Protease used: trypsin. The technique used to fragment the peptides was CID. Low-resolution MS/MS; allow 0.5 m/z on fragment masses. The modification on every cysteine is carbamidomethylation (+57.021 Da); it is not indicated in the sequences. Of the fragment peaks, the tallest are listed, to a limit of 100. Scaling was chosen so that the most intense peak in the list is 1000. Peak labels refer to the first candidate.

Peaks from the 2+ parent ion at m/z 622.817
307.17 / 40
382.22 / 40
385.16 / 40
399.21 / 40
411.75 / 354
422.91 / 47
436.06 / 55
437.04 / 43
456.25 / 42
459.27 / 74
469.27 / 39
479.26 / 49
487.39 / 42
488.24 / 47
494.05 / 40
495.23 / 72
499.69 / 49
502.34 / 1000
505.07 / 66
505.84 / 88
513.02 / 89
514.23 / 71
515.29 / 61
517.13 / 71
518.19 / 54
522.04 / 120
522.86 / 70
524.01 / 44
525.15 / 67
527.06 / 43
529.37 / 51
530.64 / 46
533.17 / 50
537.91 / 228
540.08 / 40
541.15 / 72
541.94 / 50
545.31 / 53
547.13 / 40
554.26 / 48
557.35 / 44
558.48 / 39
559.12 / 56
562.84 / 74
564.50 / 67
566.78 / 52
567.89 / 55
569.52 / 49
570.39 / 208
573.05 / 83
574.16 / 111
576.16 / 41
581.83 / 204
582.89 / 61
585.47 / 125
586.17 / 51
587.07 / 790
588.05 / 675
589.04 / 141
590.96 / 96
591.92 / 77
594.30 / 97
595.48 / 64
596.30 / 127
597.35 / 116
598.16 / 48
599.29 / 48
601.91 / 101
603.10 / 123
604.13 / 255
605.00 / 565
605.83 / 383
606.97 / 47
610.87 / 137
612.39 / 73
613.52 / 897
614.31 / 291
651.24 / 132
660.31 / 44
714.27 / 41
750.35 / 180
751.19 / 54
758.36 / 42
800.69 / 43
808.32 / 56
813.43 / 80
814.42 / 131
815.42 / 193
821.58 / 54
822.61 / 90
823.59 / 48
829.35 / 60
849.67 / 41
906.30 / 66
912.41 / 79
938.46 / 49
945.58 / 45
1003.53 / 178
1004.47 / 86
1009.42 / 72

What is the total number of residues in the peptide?
It contains 12 residues.

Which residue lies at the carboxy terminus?
K, lysine.

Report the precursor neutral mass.
With 1.00728 as the proton mass, (m/z − 1.00728) × 2 = 1243.619 Da.

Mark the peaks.
502.34 = y9++ | 613.52 = p-H2O++ | 537.91 = y10++ | 750.35 = y6 | 1003.53 = y9 | 651.24 = y5 | 594.30 = b7 | 1004.47 = y9 iso1 | 495.23 = b6 | 436.06 = y3 | 751.19 = y6 iso1 | 938.46 = b10 | 307.17 = y2

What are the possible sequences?
  IGAPGVVSQECK, probability 99%